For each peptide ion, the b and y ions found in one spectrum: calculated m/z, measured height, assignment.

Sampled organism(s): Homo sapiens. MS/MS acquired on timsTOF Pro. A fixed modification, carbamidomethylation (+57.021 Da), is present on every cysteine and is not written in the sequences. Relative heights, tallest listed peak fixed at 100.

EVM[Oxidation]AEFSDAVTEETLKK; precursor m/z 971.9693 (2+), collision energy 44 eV
576.233,100 <b5>
1018.578,100 <y9>
947.541,70 <y8>
447.191,68 <b4>
1496.748,68 <y13>
723.302,66 <b6>
489.340,63 <y4>
1220.637,61 <y11>
848.472,33 <y7>

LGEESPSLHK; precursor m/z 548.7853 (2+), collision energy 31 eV
284.172,100 <y2>
668.373,85 <y6>
613.283,84 <b6>
983.479,64 <y9>
516.230,58 <b5>
484.288,46 <y4>
581.341,41 <y5>
700.315,40 <b7>
813.399,33 <b8>
797.415,25 <y7>
926.458,21 <y8>

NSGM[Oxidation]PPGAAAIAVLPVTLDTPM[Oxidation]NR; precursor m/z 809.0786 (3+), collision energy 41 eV
436.197,100 <y3>
634.298,93 <y5>
1062.525,92 <y9>
289.162,91 <y2>
533.250,81 <y4>
870.377,73 <b10>
799.340,66 <b9>
202.082,62 <b2>
406.139,57 <b4>
657.266,57 <b7>
1010.548,54 <y20 2+>
728.303,52 <b8>
749.325,51 <y6>
580.292,46 <y10 2+>
503.192,42 <b5>
983.461,42 <b11>
636.834,39 <y11 2+>
1266.651,35 <b14>
862.409,31 <y7>
1054.499,25 <b12>
1159.578,25 <y10>
1153.567,21 <b13>
1272.662,20 <y11>
963.456,9 <y8>

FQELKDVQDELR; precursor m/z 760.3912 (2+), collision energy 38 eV
874.427,100 <y7>
405.177,79 <b3>
417.246,69 <y3>
1002.521,67 <y8>
532.273,35 <y4>
276.134,33 <b2>
660.331,31 <y5>
288.203,30 <y2>
759.400,30 <y6>
761.383,28 <b6>
1115.605,23 <y9>
1103.537,15 <b9>
518.261,10 <b4>
646.356,10 <b5>
1244.648,10 <y10>
988.510,8 <b8>
860.451,7 <b7>
1232.579,5 <b10>

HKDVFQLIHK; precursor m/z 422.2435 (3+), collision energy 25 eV
381.188,100 <b3>
284.172,91 <y2>
755.383,82 <b6>
480.257,75 <b4>
510.340,72 <y4>
266.161,58 <b2>
638.398,55 <y5>
627.325,47 <b5>
868.468,44 <b7>
564.332,42 <y9 2+>
393.237,41 <y6 2+>
397.256,36 <y3>
999.562,24 <y8>
785.467,22 <y6>
981.552,21 <b8>
314.166,11 <b5 2+>

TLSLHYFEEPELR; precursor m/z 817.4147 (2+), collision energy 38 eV
552.314,100 <b5>
772.384,74 <y6>
715.377,71 <b6>
919.452,70 <y7>
1082.515,59 <y8>
514.298,47 <y4>
288.203,33 <y2>
417.246,33 <y3>
862.446,30 <b7>
643.341,27 <y5>
1346.626,27 <b11>
1332.658,27 <y10>
991.488,25 <b8>
1459.710,25 <b12>
415.255,23 <b4>
1219.574,20 <y9>
1120.531,13 <b9>
1419.690,13 <y11>
302.171,12 <b3>

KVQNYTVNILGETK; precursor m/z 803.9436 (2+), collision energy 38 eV
547.309,100 <y5>
660.393,75 <y6>
734.383,71 <b6>
833.452,69 <b7>
774.436,68 <y7>
434.225,65 <y4>
1251.658,64 <y11>
356.229,60 <b3>
470.272,56 <b4>
1060.579,56 <b9>
947.495,51 <b8>
1137.615,42 <y10>
377.203,34 <y3>
1230.684,26 <b11>
248.160,23 <y2>
873.504,23 <y8>
1173.663,22 <b10>
633.336,21 <b5>
974.552,20 <y9>

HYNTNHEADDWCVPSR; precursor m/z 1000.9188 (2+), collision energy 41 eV
516.220,100 <b4>
919.409,71 <y7>
301.130,68 <b2>
630.263,62 <b5>
359.204,48 <y3>
896.365,41 <b7>
1082.429,22 <b9>
458.272,12 <y4>
804.382,10 <y6>
1543.566,10 <b12>